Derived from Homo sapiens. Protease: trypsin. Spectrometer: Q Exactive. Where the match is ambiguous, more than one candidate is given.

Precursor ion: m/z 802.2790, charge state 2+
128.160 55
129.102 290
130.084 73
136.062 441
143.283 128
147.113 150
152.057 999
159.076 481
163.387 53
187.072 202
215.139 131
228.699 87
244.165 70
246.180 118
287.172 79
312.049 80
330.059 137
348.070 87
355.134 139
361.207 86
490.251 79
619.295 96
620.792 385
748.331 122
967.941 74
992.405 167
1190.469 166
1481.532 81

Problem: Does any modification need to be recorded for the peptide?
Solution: Affirmative: phosphorylation on S4.

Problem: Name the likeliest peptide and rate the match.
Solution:
1. DAES(+79.97)EDEEEEDVK: 0.99

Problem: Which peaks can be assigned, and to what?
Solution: 147.113: y1 | 246.180: y2 | 361.207: y3 | 490.251: y4 | 619.295: y5 | 748.331: y6 | 992.405: y8 | 187.072: b2 | 129.102: y1-H2O | 130.084: y1-NH3 | 1190.469: y10-H3PO4 | 159.076: a2